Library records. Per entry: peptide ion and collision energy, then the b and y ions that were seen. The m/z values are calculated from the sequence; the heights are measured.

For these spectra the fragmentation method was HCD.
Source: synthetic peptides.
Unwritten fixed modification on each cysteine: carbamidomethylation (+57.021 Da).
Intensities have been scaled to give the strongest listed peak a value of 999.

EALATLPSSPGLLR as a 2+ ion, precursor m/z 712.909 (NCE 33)
175.119 / 56 (y1)
201.087 / 119 (b2)
288.203 / 11 (y2)
314.171 / 119 (b3)
385.208 / 29 (b4)
413.743 / 39 (y8++)
470.285 / 9 (y9++)
486.256 / 51 (b5)
555.361 / 46 (y5)
599.340 / 10 (b6)
642.393 / 35 (y6)
729.425 / 39 (y7)
826.478 / 999 (y8)
870.457 / 3 (b9)
939.562 / 144 (y9)
1040.610 / 160 (y10)
1111.647 / 83 (y11)
1224.731 / 5 (y12)

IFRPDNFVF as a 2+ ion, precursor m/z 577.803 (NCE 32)
166.086 / 320 (y1)
261.160 / 13 (b2)
265.155 / 89 (y2)
372.195 / 84 (b6++)
417.261 / 68 (b3)
445.730 / 145 (b7++)
495.264 / 21 (b8++)
629.341 / 129 (b5)
743.383 / 612 (b6)
890.452 / 999 (b7)
894.447 / 26 (y7)
989.520 / 199 (b8)
1041.515 / 15 (y8)

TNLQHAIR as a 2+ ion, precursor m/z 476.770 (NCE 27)
175.119 / 376 (y1)
216.098 / 961 (b2)
248.653 / 52 (y4++)
288.203 / 147 (y2)
329.182 / 306 (b3)
359.240 / 302 (y3)
369.224 / 408 (y6++)
426.246 / 297 (y7++)
496.299 / 999 (y4)
594.299 / 48 (b5)
624.358 / 668 (y5)
737.442 / 634 (y6)
778.421 / 51 (b7)